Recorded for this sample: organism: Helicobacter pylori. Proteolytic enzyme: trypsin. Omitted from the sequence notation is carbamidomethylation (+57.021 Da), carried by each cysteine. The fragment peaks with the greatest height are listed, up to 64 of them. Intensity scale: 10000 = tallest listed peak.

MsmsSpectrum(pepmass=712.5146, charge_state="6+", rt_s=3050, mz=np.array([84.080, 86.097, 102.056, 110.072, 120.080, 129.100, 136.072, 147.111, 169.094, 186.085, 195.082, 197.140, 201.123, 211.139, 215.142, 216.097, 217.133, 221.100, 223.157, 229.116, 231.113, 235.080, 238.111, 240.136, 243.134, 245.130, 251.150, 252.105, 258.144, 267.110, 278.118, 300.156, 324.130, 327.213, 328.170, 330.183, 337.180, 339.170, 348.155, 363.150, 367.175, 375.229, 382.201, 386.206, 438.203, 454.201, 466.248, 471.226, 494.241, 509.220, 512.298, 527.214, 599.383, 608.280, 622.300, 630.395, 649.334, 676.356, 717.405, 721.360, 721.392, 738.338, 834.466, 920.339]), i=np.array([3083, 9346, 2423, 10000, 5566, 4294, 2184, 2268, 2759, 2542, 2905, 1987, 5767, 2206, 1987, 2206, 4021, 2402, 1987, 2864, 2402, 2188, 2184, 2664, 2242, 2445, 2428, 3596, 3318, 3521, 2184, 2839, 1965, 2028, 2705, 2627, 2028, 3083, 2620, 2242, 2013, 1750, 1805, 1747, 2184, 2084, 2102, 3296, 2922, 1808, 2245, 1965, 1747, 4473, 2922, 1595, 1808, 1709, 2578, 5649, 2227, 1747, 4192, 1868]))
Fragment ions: {"147.11": "y1", "375.23": "y3", "512.30": "y4", "649.33": "y5", "494.24": "b5", "608.28": "b6", "721.36": "b7", "834.47": "b8", "466.25": "b9++", "129.10": "y1-H2O", "339.17": "b4-H2O", "324.13": "internal GEH", "471.23": "internal PASTN", "84.08": "Imm-K-NH3", "86.10": "Imm-L/I", "102.06": "Imm-E", "110.07": "Imm-H", "120.08": "Imm-F"}
Candidates:
1. VAGEHNILPASTNPTIPFTVNTEAEHMDMLMVCHHLDK (prob. 60%)